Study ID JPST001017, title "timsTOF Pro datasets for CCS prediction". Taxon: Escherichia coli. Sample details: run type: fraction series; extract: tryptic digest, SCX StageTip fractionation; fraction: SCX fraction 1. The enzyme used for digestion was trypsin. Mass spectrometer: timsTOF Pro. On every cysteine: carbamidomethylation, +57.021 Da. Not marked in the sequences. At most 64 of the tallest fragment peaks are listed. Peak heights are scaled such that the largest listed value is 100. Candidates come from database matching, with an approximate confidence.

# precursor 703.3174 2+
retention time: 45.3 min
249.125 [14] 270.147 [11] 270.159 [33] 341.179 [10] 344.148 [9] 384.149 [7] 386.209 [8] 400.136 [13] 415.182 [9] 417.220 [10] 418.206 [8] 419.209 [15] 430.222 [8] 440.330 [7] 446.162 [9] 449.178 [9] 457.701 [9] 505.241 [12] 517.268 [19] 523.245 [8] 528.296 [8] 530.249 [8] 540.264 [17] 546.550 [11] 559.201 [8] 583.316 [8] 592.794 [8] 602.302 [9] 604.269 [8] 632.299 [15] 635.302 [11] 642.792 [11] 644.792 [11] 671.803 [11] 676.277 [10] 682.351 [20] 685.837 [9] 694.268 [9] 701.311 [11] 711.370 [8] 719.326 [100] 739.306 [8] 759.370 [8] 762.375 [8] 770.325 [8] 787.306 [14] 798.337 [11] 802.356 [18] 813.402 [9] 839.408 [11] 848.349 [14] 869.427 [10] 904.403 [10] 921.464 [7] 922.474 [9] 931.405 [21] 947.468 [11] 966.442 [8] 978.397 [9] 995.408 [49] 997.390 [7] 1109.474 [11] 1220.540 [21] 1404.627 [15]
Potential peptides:
  (pyro)-QSVLEM(ox)SDVNER: very strong, 99%
Mods: cyclisation to pyroglutamate on the N-terminus and oxidation on M6 | Molecular formula: C56H92N16O24S | Calculated monoisotopic mass: 1404.6191 Da | Mass error: +0.8 ppm | Share of listed intensity explained: 34% | Protein: Lon protease (lon, P0A9M0) | Location: 181-192 | Taxon: Escherichia coli
Explained peaks: 719.33 -> y6, 995.41 -> y8, 931.41 -> y8-CH4SO, 517.27 -> y4, 540.26 -> b5, 632.30 -> y5, 848.35 -> y7-H2O, 701.31 -> y6-H2O, 270.15 -> a3, 978.40 -> y8-NH3, 418.21 -> y3, 523.25 -> b5-NH3